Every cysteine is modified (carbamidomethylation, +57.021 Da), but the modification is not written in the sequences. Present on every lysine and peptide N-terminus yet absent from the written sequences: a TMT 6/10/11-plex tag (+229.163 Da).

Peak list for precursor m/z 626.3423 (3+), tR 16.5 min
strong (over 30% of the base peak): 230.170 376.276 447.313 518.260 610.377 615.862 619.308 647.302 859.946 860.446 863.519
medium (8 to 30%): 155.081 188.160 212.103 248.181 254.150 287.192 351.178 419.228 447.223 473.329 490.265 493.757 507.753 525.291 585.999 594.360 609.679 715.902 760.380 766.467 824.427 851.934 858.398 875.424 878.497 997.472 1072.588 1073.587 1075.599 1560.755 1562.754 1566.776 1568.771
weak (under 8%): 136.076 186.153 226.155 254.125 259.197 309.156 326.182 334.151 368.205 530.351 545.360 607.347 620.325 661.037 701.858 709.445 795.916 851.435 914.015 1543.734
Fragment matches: 376.276 is y1 +K; 447.313 is y2 +A; 610.377 is y3 +Y; 709.445 is y4 +V; 766.467 is y5 +G; 863.519 is y6 +P; 615.862 is y9++ +PNR; 715.902 is y11++ +AE; 795.916 is y12++ +C; 287.192 is b1 +G; 447.223 is b2 +C; 518.260 is b3 +A; 647.302 is b4 +E; 858.398 is b6 +PN; 507.753 is b7++ +R; 607.347 is y9-NH3++; 997.472 is b7-NH3; 259.197 is a1; 419.228 is a2; 490.265 is a3; 619.308 is a4; 155.081 is internal-PG; 212.103 is internal-PN; 254.150 is internal-PGV; 368.205 is internal-PNR; 136.076 is Imm-Y; 230.170 is intact tag
Possible peptides:
  GCAEPNRPGVYAK (99%)
Calculated monoisotopic mass: 1876.0031 Da
Precursor error: +1.1 ppm
Explained intensity: 59%
Cleavages seen: 11 of 12
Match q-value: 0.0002
Observed mass: 1876.005 Da
Stretches of unproven order: P5-N6

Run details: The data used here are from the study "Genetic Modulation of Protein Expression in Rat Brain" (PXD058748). Species sampled: Rattus norvegicus. Experimental condition: material: whole brain. Digestion protease: trypsin. Acquisition details: instrument Orbitrap Fusion, fragmentation HCD.